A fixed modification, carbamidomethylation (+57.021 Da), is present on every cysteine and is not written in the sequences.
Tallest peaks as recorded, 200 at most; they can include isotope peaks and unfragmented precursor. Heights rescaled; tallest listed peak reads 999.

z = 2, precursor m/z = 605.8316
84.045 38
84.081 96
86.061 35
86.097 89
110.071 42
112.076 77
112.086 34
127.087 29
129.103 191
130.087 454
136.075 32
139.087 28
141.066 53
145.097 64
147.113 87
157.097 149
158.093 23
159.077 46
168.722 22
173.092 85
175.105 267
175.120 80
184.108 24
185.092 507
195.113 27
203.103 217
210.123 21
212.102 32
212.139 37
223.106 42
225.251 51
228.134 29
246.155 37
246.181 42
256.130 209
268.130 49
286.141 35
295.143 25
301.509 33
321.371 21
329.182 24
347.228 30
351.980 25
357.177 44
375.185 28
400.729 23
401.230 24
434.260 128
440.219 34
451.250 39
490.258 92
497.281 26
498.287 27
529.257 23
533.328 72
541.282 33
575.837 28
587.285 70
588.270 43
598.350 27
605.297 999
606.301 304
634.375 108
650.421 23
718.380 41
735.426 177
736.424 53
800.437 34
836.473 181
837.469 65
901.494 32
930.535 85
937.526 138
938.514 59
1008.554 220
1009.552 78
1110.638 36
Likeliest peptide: TTATTTTVSTVK
Confidence: confident, 99%
PTMs: none | Molecular formula: C50H91N13O21 | Monoisotopic mass: 1209.6452 Da | Measured neutral mass: 1209.649 Da
Interpreted peaks: 84.08 = imm K-NH3, 129.10 = y1-H2O, 130.09 = y1-NH3, 145.10 = int. TA-CO, 147.11 = y1, 173.09 = int. TA, 175.11 = a2, 185.09 = b2-H2O, 203.10 = b2, 246.18 = y2, 256.13 = b3-H2O, 347.23 = y3, 357.18 = b4-H2O, 375.19 = b4, 434.26 = y4, 533.33 = y5, 634.38 = y6, 735.43 = y7, 736.42 = y7+i, 836.47 = y8, 837.47 = y8+i, 937.53 = y9, 1008.55 = y10, 1009.55 = y10+i

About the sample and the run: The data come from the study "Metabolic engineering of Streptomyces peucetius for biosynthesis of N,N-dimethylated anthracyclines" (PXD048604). The sample was obtained from Streptomyces peucetius subsp. caesius. The enzyme used for digestion was trypsin. For these measurements the instrument was Q Exactive HF and fragmentation was done by HCD.